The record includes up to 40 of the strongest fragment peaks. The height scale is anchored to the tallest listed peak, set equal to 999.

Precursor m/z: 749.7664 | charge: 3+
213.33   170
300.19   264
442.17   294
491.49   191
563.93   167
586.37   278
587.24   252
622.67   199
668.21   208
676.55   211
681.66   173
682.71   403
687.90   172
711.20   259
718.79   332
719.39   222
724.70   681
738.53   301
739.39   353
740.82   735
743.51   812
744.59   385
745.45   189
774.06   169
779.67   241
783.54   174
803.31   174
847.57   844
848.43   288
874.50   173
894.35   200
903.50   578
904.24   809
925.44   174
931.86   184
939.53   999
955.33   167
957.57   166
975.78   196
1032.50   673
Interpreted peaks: 300.19 (b3), 442.17 (b5), 586.37 (y6), 682.71 (y14^2+), 903.50 (y18^2+), 939.53 (y19^2+), 1032.50 (y21^2+)
Top hit: ALDAALEEAGGRVPVIVGIGALR
Estimated probability: 0.90
Next best: none in contention
Mods: none
Molecular formula: C99H171N29O30
Error: +1.2 ppm
Bond coverage: 6 of 22
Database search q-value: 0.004
Source protein: Dihydrodipicolinate synthase family protein (KEC54_03790, A0AAX3WGX8)
Species: Methylorubrum extorquens
Observed mass: 2246.277 Da
Order not shown by the fragments: A1-L2, L6-A9, G10-V17, G18-R23

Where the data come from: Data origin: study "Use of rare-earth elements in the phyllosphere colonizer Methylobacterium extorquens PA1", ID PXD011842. The specimen is from Methylorubrum extorquens PA1. Experimental condition: strain: PA1; material: bacterial cells; setting: in planta (Arabidopsis thaliana phyllosphere). The proteins had been digested by trypsin. Mass spectrometer Orbitrap Fusion, fragmentation HCD. MS2 resolution: low (0.5 m/z tolerance).